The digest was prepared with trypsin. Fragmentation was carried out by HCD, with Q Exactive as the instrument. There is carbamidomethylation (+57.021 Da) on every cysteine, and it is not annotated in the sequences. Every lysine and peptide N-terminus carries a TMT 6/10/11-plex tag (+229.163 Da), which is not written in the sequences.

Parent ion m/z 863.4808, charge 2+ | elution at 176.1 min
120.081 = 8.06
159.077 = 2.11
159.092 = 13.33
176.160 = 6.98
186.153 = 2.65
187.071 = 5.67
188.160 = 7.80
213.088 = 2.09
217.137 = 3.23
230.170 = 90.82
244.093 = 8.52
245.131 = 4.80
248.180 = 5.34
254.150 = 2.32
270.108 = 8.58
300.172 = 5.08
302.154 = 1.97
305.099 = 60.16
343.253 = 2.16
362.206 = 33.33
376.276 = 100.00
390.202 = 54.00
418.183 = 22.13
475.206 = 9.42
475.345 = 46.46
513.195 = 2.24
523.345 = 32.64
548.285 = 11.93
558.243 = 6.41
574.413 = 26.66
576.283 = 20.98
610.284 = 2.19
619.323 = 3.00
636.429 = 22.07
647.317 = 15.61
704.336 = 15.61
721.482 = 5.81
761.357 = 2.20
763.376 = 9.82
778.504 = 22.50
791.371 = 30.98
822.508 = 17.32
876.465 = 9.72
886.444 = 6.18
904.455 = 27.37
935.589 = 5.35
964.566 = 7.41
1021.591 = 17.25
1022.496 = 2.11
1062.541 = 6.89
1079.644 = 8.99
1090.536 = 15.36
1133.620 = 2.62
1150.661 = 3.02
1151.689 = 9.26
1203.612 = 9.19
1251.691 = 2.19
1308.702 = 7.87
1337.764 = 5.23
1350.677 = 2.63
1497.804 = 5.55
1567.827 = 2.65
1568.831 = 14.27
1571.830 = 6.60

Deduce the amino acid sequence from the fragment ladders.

The 2+ precursor ion, m/z 863.4808, has neutral mass 1724.947 Da.

Here is the y series, read from the C-terminus and starting from water plus a proton (19.018):
y1 376.276: +357.258 = K(+229.16)
y2 523.345: +147.069 = F
y3 636.429: +113.084 = L/I
y4 822.508: +186.079 = W
y5 935.589: +113.081 = L/I
y7 1079.644: +144.055 = tentatively G + S, order unknown
Last y ion to whole peptide (MH+): 646.31 = a gap of unknown composition

With a proton (1.007) as the starting point, the b ladder from the N-terminus reads:
b1 390.202: +389.195 = C(+57.02) with the terminal +229.16
b2 576.283: +186.081 = W
b3 647.317: +71.034 = A
b4 704.336: +57.019 = G
b5 791.371: +87.035 = S
b6 904.455: +113.084 = L/I
b7 1090.536: +186.081 = W
b8 1203.612: +113.076 = L/I
b9 1350.677: +147.065 = F
The gap from the last b ion to the whole peptide (MH+, less water) is 357.27, which corresponds to K(+229.16)

The peptide matched here is CWAGSLWLFK; its mass is calculated as 1724.948 Da. The mass differences alone cannot distinguish L from I.

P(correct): 99%
Ions assigned:
120.081  F immonium
159.092  W immonium
230.170  tag ion
300.172  LW internal
362.206  a1+
376.276  y1+
390.202  b1+
523.345  y2+
548.285  a2+
576.283  b2+
619.323  a3+
636.429  y3+
647.317  b3+
704.336  b4+
763.376  a5+
791.371  b5+
822.508  y4+
876.465  a6+
886.444  b6-H2O+
904.455  b6+
935.589  y5+
1062.541  a7+
1079.644  y7+
1090.536  b7+
1203.612  b8+
1350.677  b9+